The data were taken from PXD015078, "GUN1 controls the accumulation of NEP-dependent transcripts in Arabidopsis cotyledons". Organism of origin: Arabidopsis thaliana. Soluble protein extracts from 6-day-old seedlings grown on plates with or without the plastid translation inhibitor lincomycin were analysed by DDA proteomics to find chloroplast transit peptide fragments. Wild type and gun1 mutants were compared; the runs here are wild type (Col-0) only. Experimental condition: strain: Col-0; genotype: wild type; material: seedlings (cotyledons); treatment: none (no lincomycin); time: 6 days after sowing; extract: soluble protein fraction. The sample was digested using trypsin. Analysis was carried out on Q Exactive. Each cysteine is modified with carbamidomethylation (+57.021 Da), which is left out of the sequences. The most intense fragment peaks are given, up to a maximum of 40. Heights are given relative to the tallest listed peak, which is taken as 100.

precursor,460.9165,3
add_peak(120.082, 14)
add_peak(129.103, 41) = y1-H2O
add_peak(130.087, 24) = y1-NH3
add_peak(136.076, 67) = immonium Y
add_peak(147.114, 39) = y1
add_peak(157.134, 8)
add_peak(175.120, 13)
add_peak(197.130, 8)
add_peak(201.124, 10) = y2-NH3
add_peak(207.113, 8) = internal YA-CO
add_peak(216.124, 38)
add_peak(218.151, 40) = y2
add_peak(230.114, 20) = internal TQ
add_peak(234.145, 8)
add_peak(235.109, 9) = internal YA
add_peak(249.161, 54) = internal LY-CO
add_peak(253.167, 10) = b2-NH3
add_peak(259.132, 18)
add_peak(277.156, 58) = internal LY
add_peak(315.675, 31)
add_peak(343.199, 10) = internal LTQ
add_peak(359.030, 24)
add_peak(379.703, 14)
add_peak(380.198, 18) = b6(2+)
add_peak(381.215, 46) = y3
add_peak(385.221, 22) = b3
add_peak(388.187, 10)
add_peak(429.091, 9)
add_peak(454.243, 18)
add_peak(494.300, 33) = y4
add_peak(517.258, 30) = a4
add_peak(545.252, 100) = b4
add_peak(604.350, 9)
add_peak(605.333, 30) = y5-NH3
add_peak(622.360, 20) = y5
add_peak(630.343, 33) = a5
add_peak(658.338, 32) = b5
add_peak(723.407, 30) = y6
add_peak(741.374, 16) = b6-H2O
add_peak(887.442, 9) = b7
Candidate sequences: {"IRDCLTQLYAK": "99%"}
Chemical formula: C60H101N17O18S | Monoisotopic mass: 1379.7231 Da | Intensity explained: 78%